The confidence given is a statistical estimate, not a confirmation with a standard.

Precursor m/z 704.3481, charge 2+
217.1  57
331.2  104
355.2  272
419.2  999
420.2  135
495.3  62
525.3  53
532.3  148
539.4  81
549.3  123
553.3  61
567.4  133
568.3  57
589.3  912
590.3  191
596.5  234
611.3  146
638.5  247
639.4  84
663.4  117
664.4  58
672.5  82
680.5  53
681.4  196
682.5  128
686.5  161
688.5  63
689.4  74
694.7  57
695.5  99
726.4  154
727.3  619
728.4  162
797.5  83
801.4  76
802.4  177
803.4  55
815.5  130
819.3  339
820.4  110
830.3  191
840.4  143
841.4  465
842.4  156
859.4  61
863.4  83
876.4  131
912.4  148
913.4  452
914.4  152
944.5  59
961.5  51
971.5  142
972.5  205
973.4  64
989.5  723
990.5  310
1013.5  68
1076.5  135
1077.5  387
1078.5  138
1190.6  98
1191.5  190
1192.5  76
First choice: FNDSELIGIPM[+15.9949]R
Estimated confidence: 0.90
Calculated mass: 1406.6864 Da
Explained intensity: 46%
Backbone bonds with an ion: 5 of 11
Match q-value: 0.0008
Source protein: Proline--tRNA ligase 1 (proS1, Q18CD2)
Taxon: Clostridioides difficile
Order not shown by the fragments: F1-S4, P10-R12
Matched peaks:
  419.2 y3
  420.2 y3 13C
  532.3 y4
  589.3 y5
  590.3 y5 13C
  689.4 b6-NH3
  695.5 precursor-H2O++
  797.5 y7-H2O
  801.4 b7-H2O
  802.4 b7-NH3
  803.4 b7-NH3 13C
  815.5 y7
  819.3 b7
  820.4 b7 13C
  859.4 b8-NH3
  876.4 b8
  944.5 y8
  961.5 a9
  971.5 b9-H2O
  972.5 b9-NH3
  973.4 b9-NH3 13C
  989.5 b9
  990.5 b9 13C
  1013.5 y9-H2O

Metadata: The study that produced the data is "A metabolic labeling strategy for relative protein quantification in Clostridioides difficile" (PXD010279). The sample was prepared from Clostridioides difficile 630. The study establishes 15N metabolic labeling for relative protein quantification in Clostridioides difficile 630Δerm. Cytosolic proteomes of cells grown in complex medium (BHI) and two minimal media (CDMM, CDCM), harvested in late exponential and early stationary phase in biological triplicates, were spiked with a 15N-labelled heavy standard and compared with label-free quantification (NSAF, LFQ). Recorded for this sample: strain: 630Δerm; material: cells; extract: cytosolic protein fraction; medium: brain heart infusion (BHI) complex medium; time: early stationary phase; internal standard: 15N-labelled cells grown on 15N-CDCM. The protease here was trypsin. Instrument: LTQ Orbitrap Velos (fragmentation by CID). MS2 resolution: low (0.5 m/z tolerance).